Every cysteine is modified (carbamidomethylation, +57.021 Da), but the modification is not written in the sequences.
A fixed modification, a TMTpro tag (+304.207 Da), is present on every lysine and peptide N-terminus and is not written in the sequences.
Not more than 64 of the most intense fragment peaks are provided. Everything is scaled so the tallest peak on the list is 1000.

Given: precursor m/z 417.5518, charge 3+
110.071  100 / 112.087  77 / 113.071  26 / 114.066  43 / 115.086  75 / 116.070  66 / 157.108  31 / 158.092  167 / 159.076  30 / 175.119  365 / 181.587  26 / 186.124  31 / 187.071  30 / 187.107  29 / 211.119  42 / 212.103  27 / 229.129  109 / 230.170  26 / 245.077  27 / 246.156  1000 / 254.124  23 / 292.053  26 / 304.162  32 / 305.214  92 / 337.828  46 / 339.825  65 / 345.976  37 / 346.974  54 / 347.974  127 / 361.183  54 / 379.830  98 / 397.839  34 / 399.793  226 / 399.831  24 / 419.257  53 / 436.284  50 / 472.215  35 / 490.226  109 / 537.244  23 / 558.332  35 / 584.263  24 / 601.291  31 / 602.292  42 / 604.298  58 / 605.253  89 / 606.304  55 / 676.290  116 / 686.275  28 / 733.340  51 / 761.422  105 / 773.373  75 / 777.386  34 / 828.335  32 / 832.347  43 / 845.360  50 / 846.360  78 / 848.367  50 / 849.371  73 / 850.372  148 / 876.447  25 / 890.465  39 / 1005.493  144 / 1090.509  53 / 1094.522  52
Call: NRADEDAR (prob. 99%)
Molecular formula: C43[13C]7H84N16[15N]2O19 | Monoisotopic mass: 1249.6336 Da | Mass error: +0.0 ppm | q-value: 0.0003 | Species: Mus musculus | Observed mass: 1249.634 Da
Annotation:
112.087 R-NH3 immonium
157.108 y1-H2O+
158.092 y1-NH3+
159.076 AD-CO internal
175.119 y1+
187.071 AD internal
229.129 y2-NH3+
245.077 DE internal
246.156 y2+
305.214 intact tag
361.183 y3+
419.257 b1+
472.215 y4-H2O+
490.226 y4+
558.332 b2-NH3+
605.253 y5+
676.290 y6+
761.422 b4+
890.465 b5+
1005.493 b6+

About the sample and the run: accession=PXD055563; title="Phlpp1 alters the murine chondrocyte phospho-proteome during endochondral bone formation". Sample origin: Mus musculus. Peptides were generated by digestion with trypsin. Tandem mass spectra were obtained on Orbitrap Fusion Lumos.